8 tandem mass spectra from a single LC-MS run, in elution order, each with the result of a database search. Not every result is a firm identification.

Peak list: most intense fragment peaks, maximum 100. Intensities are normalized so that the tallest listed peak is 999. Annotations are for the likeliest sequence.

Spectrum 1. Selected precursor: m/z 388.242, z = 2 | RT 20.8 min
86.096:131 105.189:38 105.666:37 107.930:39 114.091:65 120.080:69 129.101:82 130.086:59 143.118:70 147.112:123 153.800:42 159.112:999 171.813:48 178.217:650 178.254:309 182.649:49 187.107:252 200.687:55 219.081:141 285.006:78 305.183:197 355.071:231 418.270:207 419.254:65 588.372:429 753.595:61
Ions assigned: y1 +K = 147.11; y3 +GT = 305.18; y4 +L = 418.27; y6 +GI = 588.37; b2 +SV = 187.11; y1-H2O = 129.10; y1-NH3 = 130.09; a2 = 159.11; L/I immonium = 86.10
First choice: SVGILGTK selected as M+1
Conf.: very strong, 98%
PTMs: none | Theoretical neutral mass: 773.4647 Da | Bonds covered: 4 of 7 | Observed mass: 774.469 Da (M+1 peak) | Order not shown by the fragments: S1-V2, G3-I4, G6-T7

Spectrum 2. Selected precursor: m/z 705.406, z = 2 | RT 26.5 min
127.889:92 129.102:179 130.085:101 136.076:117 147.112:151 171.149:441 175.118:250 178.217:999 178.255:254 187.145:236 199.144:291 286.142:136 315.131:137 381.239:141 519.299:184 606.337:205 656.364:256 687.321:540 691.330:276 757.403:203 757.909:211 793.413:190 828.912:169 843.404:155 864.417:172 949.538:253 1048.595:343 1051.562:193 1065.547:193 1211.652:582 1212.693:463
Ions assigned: y1 +K = 147.11; y8 = 949.54; y9 +V = 1048.60; y10 +Y = 1211.65; y10²⁺ = 606.34; b2 +VV = 199.14; b9 = 1051.56; y1-H2O = 129.10; y1-NH3 = 130.09; a2 = 171.15; Y immonium = 136.08
First choice: VVYVDKPVEVIK plus a sodium ion in place of a proton (+21.982 Da), site not determined
Conf.: weak, 40%
Observed mass: 1408.797 Da

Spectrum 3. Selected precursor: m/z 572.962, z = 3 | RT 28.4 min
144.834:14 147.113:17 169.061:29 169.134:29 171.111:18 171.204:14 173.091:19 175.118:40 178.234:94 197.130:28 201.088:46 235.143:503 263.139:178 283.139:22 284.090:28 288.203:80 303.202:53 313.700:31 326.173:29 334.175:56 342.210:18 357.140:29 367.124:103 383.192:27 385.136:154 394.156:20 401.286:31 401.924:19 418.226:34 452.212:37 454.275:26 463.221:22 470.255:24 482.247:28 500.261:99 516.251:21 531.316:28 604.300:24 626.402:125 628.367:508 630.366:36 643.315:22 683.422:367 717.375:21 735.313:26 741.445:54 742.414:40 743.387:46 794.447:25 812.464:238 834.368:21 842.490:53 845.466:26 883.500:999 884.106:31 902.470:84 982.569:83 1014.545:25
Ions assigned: y1 +R = 175.12; y2 +L = 288.20; y3 +I = 401.29; y5 +PQ = 626.40; y5²⁺ = 313.70; y6 +G = 683.42; y6²⁺ = 342.21; y7 +E = 812.46; y8 +A = 883.50; y9 +V = 982.57; b6 = 735.31; b7 +V = 834.37; y7-H2O = 794.45; b3-H2O = 284.09; internal-AE-CO = 173.09; internal-AE = 201.09; internal-YV-CO = 235.14; internal-YV = 263.14; internal-GPQ = 283.14; internal-YVA = 334.18; internal-YVAE = 463.22
First choice: N[+0.9840]EGRNYVAEGPQILR
Conf.: weak, 55%
Could also be: NEGRN[+0.9840]YVAEGPQILR (very weak, 35%)
Observed mass: 1715.864 Da

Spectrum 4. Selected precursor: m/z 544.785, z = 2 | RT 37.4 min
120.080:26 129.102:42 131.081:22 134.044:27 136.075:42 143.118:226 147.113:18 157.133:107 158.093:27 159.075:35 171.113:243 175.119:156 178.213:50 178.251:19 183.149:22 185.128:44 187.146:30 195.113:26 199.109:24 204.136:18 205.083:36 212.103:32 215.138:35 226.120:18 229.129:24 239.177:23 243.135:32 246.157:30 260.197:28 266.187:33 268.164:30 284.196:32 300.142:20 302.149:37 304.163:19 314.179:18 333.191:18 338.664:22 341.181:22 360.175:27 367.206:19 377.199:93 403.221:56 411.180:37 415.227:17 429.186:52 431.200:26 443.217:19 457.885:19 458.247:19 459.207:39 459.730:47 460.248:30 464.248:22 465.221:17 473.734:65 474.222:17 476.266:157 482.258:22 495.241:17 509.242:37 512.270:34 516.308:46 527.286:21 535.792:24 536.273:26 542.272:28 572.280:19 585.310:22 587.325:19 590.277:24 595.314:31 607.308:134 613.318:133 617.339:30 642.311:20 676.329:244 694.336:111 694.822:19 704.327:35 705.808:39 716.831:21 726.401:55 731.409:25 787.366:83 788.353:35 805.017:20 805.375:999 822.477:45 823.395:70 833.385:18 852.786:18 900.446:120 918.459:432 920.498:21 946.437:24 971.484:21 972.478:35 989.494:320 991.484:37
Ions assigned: y1 +R = 175.12; y2 +A = 246.16; y3 +M = 377.20; y4 +V = 476.27; y5 +M = 607.31; y6 +S[-18.0106] = 676.33; y6²⁺ = 338.66; y7 +E = 805.38; y8 +L = 918.46; y8²⁺ = 459.73; y9 +A = 989.49; y9²⁺ = 495.24; b2 +VA = 171.11; b3 +L = 284.20; b5 +ES[-18.0106] = 482.26; y1-NH3 = 158.09; y2-NH3 = 229.13; y3-NH3 = 360.18; y5-NH3 = 590.28; y7-H2O = 787.37; y7-NH3 = 788.35; y8-H2O = 900.45; y9-H2O = 971.48; y9-NH3 = 972.48; b3-H2O = 266.19; b5-H2O = 464.25; a2 = 143.12; parent-NH3²⁺ = 536.27; internal-AL-CO = 157.13; internal-AL = 185.13; internal-LE-CO = 215.14; internal-LE = 243.14
First choice: VALES[-18.0106]MVMAR
Conf.: moderate, 80%
Could also be: VALE[-18.0106]SMVMAR (very weak, 10%)
Same sequence; the site is what is uncertain.
Observed mass: 1087.555 Da

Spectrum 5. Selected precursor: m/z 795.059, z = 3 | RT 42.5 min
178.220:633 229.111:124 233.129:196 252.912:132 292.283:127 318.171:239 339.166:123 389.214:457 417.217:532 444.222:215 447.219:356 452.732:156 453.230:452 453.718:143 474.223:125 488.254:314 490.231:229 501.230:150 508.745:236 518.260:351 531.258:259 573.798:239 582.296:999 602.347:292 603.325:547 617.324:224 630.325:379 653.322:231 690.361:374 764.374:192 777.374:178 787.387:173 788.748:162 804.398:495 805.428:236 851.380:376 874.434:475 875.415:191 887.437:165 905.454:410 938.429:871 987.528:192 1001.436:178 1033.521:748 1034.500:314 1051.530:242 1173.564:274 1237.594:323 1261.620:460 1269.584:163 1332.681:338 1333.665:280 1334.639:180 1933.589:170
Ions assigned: y3 +GNK = 318.17; y4 +E = 447.22; y5 +A = 518.26; y6 +V = 617.32; y7 +M[+15.9949] = 764.37; y8 +S = 851.38; y9 +S = 938.43; y12 +DAL = 1237.59; b4 = 490.23; b5 +L = 603.33; b6 +S = 690.36; b7 +N = 804.40; b8 +T = 905.45; b8²⁺ = 453.23; b9 +Q = 1033.52; b10²⁺ +L = 573.80; b11 +D = 1261.62; b12 +A = 1332.68; y5-NH3 = 501.23; y9-CH4SO = 874.43; y10-NH3 = 1034.50; b7-NH3 = 787.39; b8-H2O = 887.44; b8-H2O²⁺ = 444.22; b9-NH3²⁺ = 508.75; b16-NH3²⁺ = 875.42
First choice: RGEFLSNTQLDALSSM[+15.9949]VAEGNK
Conf.: very strong, 99%
PTMs: oxidation on M16 | Theoretical neutral mass: 2382.1485 Da | Bonds covered: 16 of 21 | Observed mass: 2382.155 Da | Order not shown by the fragments: R1-F4, G20-K22

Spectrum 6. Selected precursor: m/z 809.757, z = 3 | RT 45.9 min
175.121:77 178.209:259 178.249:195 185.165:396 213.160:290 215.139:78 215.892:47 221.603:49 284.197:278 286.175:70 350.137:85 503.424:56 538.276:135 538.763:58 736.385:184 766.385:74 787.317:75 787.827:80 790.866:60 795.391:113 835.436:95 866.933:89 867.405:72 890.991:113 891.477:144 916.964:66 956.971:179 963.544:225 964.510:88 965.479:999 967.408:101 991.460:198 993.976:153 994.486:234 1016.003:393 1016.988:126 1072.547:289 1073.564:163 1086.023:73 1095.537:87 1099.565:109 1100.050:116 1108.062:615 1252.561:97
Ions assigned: y1 +R = 175.12; y6 = 736.39; y7 +V = 835.44; y8 +K = 963.54; y15²⁺ = 916.96; y16²⁺ +P = 965.48; y17²⁺ +T = 1016.00; y18²⁺ +L = 1072.55; y19²⁺ +A = 1108.06; b2 +LV = 213.16; b3 +A = 284.20; y16-NH3²⁺ = 956.97; y19-NH3²⁺ = 1099.57; a2 = 185.17; internal-LT = 215.14; internal-TPE[+21.9819] = 350.14
First choice: LVALTPTPEYELDKVNNGLYR with a sodium ion in place of a proton (+21.982 Da) (unlocalised)
Conf.: weak, 40%
Observed mass: 2426.249 Da

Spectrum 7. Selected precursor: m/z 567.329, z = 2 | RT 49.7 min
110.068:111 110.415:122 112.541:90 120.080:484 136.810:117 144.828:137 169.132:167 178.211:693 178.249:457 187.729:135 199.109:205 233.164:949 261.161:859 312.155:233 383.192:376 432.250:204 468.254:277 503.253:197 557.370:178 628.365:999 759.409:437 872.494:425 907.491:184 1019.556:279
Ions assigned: y4 = 432.25; y6 +PV = 628.37; y7 +M = 759.41; y8 +L = 872.49; y9 +F = 1019.56; b2 +IF = 261.16; a2 = 233.16; internal-PVD = 312.16; internal-PVDA = 383.19; F immonium = 120.08
First choice: IFLMPVDAVK selected as M+1
Conf.: very strong, 99%
PTMs: none | Theoretical neutral mass: 1131.6362 Da | Bonds covered: 5 of 9 | From protein: Uncharacterized protein (I4F81_003795, A0ACC3BT57) | Location: 190-199 | Observed mass: 1132.643 Da (M+1 peak) | Order not shown by the fragments: P5-V6, D7-K10

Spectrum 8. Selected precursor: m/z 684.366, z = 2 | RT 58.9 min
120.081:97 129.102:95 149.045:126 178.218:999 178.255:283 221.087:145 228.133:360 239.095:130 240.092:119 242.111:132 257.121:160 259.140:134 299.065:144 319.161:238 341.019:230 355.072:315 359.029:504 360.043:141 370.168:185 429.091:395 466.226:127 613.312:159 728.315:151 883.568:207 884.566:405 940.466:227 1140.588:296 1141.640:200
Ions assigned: y3 +N[+0.9840]GK = 319.16; y4 +F = 466.23; y6 +DF = 728.32; y8 +LV = 940.47; y10 +SL = 1140.59; b2 +VQ = 228.13; y1-H2O = 129.10; F immonium = 120.08
First choice: VQSLLVDFFN[+0.9840]GK
Conf.: moderate, 80%
Observed mass: 1366.717 Da

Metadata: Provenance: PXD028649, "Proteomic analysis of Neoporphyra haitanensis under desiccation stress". The biological material was derived from Pyropia haitanensis. For digestion, trypsin was used. Fragmentation by HCD; spectra measured on Orbitrap Fusion Lumos.